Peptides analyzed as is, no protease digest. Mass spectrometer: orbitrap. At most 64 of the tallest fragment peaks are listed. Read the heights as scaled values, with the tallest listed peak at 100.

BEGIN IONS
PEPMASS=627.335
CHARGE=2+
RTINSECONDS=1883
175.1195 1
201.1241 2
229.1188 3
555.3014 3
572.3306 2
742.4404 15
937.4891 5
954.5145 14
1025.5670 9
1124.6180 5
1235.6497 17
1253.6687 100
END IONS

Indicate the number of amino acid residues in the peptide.
12 amino acid residues.

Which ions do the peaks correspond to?
175.1195 = y1, 572.3306 = y5, 742.4404 = y7, 954.5145 = y9, 1025.5670 = y10, 1124.6180 = y11, 229.1188 = b2, 555.3014 = y5-NH3, 937.4891 = y9-NH3, 201.1241 = a2, 1253.6687 = precursor

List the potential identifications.
EVAPDAVPRSGR
Probability: 0.99

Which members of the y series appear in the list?
y1, y5, y7, y9, y10 and y11.

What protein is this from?
Adenylate cyclase type 6 (ADCY6, O43306), residues 105 to 116.